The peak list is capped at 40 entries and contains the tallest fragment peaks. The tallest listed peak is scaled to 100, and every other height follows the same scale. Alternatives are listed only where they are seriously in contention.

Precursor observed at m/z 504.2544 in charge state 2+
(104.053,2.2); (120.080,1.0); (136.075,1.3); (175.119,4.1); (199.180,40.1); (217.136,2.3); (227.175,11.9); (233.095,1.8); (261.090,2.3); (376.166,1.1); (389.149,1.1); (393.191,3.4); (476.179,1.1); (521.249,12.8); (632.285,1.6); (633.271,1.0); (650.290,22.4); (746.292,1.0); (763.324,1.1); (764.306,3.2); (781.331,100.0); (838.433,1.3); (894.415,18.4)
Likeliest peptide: IIMEQSMR [confident, 99%]
Elemental formula: C41H74N12O13S2 | Monoisotopic mass: 1006.4940 Da | Precursor mass error: +0.3 ppm | Intensity explained: 97% | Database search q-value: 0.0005
Peak annotations: immonium M (104.05); y1 (175.12); a2 (199.18); b2 (227.18); internal ME-CO (233.10); internal ME (261.09); y3-NH3 (376.17); internal MEQ (389.15); y3 (393.19); internal MEQS (476.18); y4 (521.25); y5-H2O (632.29); y5-NH3 (633.27); y5 (650.29); y6-H2O (763.32); y6-NH3 (764.31); y6 (781.33); y7 (894.42)

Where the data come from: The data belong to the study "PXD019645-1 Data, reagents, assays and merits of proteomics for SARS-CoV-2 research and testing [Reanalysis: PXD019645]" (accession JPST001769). Cell line proteomes, likely fractionated for deep coverage and in part stable isotope labelled; LC-MS/MS on Orbitrap Fusion Lumos; reprocessed with MaxQuant. Protease for the digest: trypsin. MS/MS acquired on Orbitrap Fusion Lumos.